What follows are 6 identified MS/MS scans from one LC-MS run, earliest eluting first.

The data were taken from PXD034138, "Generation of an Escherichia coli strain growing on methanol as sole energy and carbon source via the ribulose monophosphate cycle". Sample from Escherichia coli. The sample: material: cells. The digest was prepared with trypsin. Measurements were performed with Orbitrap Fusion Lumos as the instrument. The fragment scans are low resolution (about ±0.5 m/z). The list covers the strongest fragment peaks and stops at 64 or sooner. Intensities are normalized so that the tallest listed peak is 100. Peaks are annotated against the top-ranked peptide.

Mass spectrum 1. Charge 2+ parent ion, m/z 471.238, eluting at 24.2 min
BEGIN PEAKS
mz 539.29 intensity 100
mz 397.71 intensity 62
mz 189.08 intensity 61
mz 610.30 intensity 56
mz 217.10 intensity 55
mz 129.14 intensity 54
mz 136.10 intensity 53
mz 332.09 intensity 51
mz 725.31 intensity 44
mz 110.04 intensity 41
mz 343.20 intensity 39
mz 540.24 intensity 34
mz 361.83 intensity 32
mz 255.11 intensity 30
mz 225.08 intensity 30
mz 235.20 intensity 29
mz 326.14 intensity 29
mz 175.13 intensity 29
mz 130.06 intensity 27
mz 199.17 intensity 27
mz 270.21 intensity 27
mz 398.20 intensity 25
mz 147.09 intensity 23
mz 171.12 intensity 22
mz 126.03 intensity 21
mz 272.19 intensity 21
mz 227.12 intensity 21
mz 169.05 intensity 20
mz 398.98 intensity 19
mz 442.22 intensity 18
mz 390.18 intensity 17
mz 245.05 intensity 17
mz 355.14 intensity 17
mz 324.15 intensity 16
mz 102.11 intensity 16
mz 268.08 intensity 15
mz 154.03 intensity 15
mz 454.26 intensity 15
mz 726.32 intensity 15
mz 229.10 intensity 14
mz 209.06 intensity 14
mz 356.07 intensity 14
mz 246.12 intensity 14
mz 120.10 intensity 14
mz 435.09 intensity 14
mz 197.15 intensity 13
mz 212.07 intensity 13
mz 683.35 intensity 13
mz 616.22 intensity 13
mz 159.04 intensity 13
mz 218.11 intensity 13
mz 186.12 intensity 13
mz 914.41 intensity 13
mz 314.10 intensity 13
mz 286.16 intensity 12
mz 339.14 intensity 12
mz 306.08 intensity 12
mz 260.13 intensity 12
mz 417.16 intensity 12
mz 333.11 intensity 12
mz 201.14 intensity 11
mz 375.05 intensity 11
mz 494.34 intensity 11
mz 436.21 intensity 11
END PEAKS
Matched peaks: 175.13 y1 +R | 272.19 y2 +P | 343.20 y3 +A | 442.22 y4 +V | 539.29 y5 +P | 270.21 y5(2+) | 610.30 y6 +A | 725.31 y7 +D | 217.10 b2 +SE | 332.09 b3 +D | 255.11 y2-17 | 326.14 y3-17 | 314.10 b3-18 | 189.08 a2 | 540.24 y5+i | 726.32 y7+i
Top candidate: SEDAPVAPR
Confidence: secure, 99%
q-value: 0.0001

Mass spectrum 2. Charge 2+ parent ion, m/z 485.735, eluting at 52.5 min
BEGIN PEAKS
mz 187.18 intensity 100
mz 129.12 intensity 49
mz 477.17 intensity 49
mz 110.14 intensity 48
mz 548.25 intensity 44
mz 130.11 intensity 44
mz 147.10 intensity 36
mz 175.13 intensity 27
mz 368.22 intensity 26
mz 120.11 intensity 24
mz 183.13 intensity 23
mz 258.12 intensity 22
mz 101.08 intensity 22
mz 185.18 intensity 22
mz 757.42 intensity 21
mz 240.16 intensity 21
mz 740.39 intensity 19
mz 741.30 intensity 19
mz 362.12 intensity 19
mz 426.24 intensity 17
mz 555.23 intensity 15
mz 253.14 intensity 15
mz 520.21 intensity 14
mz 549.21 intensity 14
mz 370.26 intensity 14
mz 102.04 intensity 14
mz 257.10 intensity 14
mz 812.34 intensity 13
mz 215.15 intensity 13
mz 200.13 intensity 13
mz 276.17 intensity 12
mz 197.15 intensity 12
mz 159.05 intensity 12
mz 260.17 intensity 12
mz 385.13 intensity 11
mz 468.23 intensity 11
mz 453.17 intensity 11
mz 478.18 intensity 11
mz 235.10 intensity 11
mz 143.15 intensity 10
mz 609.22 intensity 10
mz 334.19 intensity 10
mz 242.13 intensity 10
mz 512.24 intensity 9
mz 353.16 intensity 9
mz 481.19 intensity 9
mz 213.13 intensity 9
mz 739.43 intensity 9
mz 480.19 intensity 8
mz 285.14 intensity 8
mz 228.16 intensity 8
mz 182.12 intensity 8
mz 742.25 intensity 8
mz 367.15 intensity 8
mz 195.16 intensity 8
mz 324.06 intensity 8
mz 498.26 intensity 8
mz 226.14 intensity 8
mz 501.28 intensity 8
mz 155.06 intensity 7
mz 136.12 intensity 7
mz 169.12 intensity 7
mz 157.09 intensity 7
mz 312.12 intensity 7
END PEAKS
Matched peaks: 147.10 y1 +K | 276.17 y2 +E | 609.22 y5 +DAF | 362.12 b3 +(-17.03)-QIH | 548.25 b5 +DA | 129.12 y1-18 | 258.12 y2-18 | 197.15 a2 | 334.19 a3 | 110.14 immonium H | 120.11 immonium F | 549.21 b5+i
Top candidate: (-17.03)-QIHDAFEK
Confidence: secure, 99%
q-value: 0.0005

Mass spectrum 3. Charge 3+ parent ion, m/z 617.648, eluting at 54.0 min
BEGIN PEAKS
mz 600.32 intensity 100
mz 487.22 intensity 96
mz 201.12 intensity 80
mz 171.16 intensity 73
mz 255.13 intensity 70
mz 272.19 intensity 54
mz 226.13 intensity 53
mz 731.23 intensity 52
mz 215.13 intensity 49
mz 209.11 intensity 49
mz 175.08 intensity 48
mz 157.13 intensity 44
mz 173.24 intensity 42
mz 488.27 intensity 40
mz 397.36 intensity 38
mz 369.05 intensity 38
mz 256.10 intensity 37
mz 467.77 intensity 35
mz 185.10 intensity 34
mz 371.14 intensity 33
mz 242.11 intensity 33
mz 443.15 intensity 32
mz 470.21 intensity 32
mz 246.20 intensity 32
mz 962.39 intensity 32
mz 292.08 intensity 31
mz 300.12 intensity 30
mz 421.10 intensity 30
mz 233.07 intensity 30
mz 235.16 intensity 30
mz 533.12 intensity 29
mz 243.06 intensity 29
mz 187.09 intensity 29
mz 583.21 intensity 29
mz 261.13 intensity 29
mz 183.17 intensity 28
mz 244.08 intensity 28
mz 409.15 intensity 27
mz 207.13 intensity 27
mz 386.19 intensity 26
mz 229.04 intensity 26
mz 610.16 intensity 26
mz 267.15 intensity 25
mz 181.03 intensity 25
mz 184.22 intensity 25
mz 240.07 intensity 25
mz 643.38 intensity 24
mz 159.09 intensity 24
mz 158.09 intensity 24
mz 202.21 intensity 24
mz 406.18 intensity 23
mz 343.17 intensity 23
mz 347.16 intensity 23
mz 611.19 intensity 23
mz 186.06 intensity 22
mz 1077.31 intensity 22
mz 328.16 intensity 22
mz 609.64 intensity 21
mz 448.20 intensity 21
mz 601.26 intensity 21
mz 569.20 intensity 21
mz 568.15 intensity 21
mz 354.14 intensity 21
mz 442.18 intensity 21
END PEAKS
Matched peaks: 246.20 y2 +VK | 261.13 y4(2+) +KF | 487.22 y8(2+) | 610.16 y11(2+) +ASS | 171.16 b2 +AV | 242.11 b3 +A | 371.14 b4 +E | 470.21 b5 +V | 569.20 b16(3+) | 343.17 a4 | 442.18 a5 | 354.14 y9(3+) or b4-17
Top candidate: AVAEVYASSDAHEKFVK
Confidence: secure, 99%
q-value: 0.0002

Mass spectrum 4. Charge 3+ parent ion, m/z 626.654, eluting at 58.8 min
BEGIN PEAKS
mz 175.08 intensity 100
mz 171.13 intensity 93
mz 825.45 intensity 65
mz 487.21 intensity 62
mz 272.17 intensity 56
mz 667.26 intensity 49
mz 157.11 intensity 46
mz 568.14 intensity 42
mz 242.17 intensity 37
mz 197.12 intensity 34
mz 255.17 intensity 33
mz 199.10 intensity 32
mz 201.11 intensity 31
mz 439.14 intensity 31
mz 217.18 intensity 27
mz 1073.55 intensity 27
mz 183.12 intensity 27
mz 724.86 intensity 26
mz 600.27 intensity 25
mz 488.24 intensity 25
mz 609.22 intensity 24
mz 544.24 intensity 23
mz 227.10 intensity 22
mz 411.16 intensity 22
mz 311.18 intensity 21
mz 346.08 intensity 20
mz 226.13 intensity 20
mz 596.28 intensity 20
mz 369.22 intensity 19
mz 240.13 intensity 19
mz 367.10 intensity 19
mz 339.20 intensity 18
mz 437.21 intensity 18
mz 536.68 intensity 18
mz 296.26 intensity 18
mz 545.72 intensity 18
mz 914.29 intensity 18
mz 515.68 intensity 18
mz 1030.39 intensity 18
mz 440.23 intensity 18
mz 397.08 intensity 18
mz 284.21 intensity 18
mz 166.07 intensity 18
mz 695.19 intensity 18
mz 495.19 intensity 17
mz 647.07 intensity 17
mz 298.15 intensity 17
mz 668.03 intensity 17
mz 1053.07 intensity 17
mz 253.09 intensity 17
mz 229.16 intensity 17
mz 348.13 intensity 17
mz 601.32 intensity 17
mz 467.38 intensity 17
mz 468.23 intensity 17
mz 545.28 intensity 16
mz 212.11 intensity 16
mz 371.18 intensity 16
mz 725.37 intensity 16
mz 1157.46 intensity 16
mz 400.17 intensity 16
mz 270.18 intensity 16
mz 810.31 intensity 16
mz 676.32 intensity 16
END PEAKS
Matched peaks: 175.08 y1 +R | 545.72 y9(2+) | 676.32 y11(2+) +FD | 724.86 y12(2+) +P | 171.13 b2 +GL | 242.17 b3 +A | 439.14 b9(2+) | 157.11 y1-18 | 544.24 y4-17 | 311.18 b4-18
Top candidate: GLASTPFDSEGVRTERR
Confidence: secure, 99%
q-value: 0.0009

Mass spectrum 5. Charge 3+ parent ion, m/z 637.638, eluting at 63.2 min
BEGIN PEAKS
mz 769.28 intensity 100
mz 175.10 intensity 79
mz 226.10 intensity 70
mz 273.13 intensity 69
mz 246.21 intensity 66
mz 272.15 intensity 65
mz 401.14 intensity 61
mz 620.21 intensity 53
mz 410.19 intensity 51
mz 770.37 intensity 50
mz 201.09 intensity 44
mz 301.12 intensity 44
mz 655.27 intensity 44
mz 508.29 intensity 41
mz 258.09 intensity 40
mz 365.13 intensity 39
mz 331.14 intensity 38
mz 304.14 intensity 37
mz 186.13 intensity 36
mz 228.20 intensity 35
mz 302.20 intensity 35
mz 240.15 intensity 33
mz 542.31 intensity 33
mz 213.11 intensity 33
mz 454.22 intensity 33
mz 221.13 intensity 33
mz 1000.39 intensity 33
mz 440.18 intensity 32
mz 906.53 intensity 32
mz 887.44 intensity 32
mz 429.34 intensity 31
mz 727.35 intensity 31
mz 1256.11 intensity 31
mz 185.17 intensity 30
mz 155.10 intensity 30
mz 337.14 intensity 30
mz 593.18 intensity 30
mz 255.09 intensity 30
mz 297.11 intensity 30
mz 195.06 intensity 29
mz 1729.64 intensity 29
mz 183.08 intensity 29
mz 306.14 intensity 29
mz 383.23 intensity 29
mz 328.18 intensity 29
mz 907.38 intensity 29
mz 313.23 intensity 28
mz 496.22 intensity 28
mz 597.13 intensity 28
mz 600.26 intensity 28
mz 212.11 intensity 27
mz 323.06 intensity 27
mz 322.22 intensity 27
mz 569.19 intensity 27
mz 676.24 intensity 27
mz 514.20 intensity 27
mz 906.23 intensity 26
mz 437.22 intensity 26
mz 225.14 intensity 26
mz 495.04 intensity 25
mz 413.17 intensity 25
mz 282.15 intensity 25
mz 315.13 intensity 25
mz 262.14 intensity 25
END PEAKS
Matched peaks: 175.10 y1 +R | 322.22 y2 +F | 508.29 y4 +SV | 255.09 y4(2+) | 655.27 y5 +F | 328.18 y5(2+) | 769.28 y6 +N | 906.53 y7 +H | 454.22 y7(2+) | 313.23 b3 +KAL | 221.13 b4(2+) +Q | 304.14 y2-18 | 183.08 b2-17 | 413.17 a4 | 297.11 y7-18(3+) or y7-17(3+) | 770.37 y6+i
Top candidate: KALQEC(+57.02)M(+15.99)QHNFSVFR
Confidence: secure, 99%
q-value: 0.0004

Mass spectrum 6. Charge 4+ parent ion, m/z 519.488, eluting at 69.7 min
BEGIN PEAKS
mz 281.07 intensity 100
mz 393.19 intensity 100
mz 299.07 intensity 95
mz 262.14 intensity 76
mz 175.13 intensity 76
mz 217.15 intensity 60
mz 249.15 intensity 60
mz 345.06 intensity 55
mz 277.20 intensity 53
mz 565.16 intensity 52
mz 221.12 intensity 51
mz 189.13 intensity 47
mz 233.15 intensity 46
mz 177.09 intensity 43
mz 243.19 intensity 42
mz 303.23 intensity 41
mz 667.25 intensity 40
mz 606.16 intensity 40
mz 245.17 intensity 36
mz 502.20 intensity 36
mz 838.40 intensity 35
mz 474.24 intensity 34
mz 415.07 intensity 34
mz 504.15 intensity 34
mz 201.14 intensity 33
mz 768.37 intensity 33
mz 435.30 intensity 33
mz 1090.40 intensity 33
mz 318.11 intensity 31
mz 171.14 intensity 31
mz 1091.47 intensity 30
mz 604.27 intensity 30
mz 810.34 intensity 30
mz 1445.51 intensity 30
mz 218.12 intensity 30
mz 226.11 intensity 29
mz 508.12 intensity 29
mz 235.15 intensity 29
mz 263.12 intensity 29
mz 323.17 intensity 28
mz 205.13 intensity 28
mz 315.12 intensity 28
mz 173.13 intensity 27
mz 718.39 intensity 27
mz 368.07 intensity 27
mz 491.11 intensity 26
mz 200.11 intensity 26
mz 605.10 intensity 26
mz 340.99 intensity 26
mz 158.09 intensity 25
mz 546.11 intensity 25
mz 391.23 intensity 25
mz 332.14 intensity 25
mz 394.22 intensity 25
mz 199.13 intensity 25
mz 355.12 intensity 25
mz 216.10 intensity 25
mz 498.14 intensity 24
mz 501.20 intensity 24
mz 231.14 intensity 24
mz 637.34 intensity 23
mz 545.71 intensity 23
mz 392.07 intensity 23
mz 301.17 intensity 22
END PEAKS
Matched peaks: 175.13 y1 +R | 262.14 y2 +S | 393.19 y3 +M | 508.12 y4 +D | 565.16 y5 +G | 838.40 y8 +DGT | 1090.40 y10 +HD | 546.11 y10(2+) | 667.25 y12(2+) +NK | 221.12 b2 +YG | 368.07 b3 +F | 158.09 y1-17 | 491.11 y4-17 | 394.22 y3+i
Top candidate: YGFIYVNKHDDGTGDMSR
Confidence: secure, 99%
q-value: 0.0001